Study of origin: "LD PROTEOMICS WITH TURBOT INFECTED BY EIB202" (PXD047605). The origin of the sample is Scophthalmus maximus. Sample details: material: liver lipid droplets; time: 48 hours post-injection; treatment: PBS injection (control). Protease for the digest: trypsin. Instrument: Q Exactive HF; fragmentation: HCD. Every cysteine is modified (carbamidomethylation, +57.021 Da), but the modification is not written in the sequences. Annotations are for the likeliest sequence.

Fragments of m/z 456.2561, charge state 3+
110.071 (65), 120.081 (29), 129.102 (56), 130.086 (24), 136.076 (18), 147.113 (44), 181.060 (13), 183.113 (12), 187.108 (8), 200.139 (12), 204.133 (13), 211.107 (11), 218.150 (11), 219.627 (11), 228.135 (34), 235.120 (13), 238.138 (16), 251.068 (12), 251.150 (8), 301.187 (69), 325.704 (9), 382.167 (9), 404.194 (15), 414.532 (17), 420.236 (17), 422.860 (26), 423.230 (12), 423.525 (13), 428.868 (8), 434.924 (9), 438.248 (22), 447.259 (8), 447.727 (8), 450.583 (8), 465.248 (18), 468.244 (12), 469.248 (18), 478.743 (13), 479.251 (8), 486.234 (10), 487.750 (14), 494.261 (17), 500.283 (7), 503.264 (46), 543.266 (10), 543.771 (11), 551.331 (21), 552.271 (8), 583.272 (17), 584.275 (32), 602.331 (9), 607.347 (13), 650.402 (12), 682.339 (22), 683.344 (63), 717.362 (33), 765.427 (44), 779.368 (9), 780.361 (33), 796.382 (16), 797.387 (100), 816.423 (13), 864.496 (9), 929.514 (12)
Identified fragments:
- 147.113: y1
- 204.133: y2
- 301.187: y3
- 438.248: y4
- 219.627: y4++
- 551.331: y5
- 650.402: y6
- 325.704: y6++
- 765.427: y7
- 864.496: y8
- 404.194: b3
- 503.264: b4
- 602.331: b5
- 717.362: b6
- 816.423: b7
- 929.514: b8
- 129.102: y1-H2O
- 130.086: y1-NH3
- 187.108: y2-NH3
- 420.236: y4-H2O
- 120.081: b2-H2O++
- 486.234: b4-NH3
- 434.924: prec-CH4SO+++
- 450.583: prec-NH3+++
- 235.120: internal HP
- 251.150: internal LH
- 465.248: internal DVLH
- 110.071: imm H
Possible peptides:
- KQM(ox)VVDVLHPGK | secure
Precursor error: +1.9 ppm
Matched intensity: 49%
Precursor neutral mass: 1365.746 Da
Residues the ladder does not order: K1-M3